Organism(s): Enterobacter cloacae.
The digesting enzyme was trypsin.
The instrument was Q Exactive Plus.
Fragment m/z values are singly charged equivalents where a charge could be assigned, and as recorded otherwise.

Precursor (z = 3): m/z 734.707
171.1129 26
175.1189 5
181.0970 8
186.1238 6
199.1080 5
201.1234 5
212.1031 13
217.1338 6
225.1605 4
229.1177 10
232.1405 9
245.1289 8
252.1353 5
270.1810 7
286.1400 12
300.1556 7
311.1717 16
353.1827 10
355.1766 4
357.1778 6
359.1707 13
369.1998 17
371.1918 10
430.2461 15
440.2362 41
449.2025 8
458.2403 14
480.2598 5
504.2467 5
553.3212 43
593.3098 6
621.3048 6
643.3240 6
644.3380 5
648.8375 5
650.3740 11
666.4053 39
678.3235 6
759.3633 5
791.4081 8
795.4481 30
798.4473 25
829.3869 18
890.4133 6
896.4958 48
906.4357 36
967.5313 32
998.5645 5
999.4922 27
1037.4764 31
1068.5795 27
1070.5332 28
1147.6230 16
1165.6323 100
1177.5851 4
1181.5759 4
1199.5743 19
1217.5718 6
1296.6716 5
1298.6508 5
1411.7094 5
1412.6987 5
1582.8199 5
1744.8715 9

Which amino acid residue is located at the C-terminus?
Arginine, written R.

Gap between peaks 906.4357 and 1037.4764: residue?
The residue mass of methionine (M) is 131.0405, which matches the gap of 131.0407.

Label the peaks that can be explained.
int. GI	171.1129
y1+	175.1189
int. PT-H2O	181.0970
int. PT	199.1080
int. ID-CO	201.1234
int. PN	212.1031
a2+	217.1338
int. ID	229.1177
y2+	232.1405
b2+	245.1289
int. GID	286.1400
int. PNV	311.1717
b3+	359.1707
y3+	369.1998
int. PTAT	371.1918
a4+	430.2461
y4+	440.2362
int. YGID	449.2025
b4+	458.2403
y5+	553.3212
a5+	593.3098
b5+	621.3048
int. PNVYGI	644.3380
y12++	648.8375
y6+	666.4053
b6+	678.3235
b7+	791.4081
y7+	795.4481
y8+	896.4958
b8+	906.4357
y9+	967.5313
b9+	1037.4764
y10+	1068.5795
y11-H2O+	1147.6230
y11+	1165.6323
b11-H2O+	1217.5718
y12+	1296.6716
y13+	1411.7094
y16+	1744.8715

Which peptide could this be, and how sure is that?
{"FPNVYGIDMPTATELIAHGR": "almost certain"}